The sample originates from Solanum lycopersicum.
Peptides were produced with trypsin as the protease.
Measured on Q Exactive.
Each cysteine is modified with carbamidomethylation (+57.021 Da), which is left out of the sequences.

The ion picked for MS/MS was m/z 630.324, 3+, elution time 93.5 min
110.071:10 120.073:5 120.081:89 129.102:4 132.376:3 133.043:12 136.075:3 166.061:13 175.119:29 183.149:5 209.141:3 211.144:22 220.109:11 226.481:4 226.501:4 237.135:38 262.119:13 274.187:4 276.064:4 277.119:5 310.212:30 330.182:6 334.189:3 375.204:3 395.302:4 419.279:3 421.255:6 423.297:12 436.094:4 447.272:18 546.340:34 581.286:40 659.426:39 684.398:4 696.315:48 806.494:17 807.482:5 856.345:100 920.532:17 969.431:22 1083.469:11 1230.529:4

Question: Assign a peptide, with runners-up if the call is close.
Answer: VHPLVIFNICDCFVR (almost certain)

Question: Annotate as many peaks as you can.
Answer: immonium H 110.071, immonium F 120.081, immonium C(cam) 133.043, y1 175.119, int. PL-CO 183.149, a2 209.141, int. PL 211.144, b2 237.135, int. FN 262.119, y2 274.187, int. CD 276.064, int. PLV 310.212, b3 334.189, int. IFN 375.204, a4 419.279, y3 421.255, int. PLVI 423.297, int. CDC 436.094, b4 447.272, b5 546.340, y4 581.286, b6 659.426, y5 696.315, b7 806.494, y6 856.345, b8 920.532, y7 969.431, y8 1083.469, y9 1230.529

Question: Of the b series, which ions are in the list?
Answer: b2, b3, b4, b5, b6, b7 and b8.

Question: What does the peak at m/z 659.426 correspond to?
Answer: Identity of m/z 659.426: b6 - the first 6 residues (VHPLVI), charge 1+.

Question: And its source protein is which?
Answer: Eukaryotic translation initiation factor 3 subunit F (A0A3Q7GP20), residues 45 to 59 (other genes whose proteins hold it: 1).